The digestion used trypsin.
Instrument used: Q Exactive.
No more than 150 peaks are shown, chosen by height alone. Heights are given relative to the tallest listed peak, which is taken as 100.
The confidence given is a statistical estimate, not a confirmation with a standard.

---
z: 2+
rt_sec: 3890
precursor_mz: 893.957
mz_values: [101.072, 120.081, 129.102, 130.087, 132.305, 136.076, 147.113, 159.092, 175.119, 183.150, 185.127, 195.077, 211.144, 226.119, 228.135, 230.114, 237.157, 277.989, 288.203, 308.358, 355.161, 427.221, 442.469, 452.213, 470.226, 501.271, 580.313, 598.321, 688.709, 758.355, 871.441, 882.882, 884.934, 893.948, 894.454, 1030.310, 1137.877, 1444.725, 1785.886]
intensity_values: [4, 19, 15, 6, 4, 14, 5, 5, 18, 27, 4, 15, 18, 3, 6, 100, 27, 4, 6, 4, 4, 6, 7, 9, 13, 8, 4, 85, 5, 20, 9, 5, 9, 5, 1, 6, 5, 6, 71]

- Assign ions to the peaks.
  101.072: imm Q; 120.081: imm F; 129.102: y1-H2O; 130.087: y1-NH3; 147.113: y1; 183.150: internal LP-CO; 211.144: internal LP; 226.119: internal PQ; 230.114: b2; 355.161: internal PQE; 427.221: y7-H2O²⁺; 501.271: y4; 580.313: y5-H2O; 598.321: y5; 758.355: y6; 871.441: y7; 1444.725: y12

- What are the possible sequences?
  {"TQLPLTDFIC(+57.02)PPQEK": "almost certain, 99%"}

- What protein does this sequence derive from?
  S-methyl-5-thioribose kinase (mtnK, A0A0B7GTS0, Treponema phagedenis), residues 142 to 156.

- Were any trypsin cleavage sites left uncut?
  No site was missed.

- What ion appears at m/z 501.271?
  m/z 501.271 is labelled y4, which refers to the last 4 residues (PQEK), charge 1+.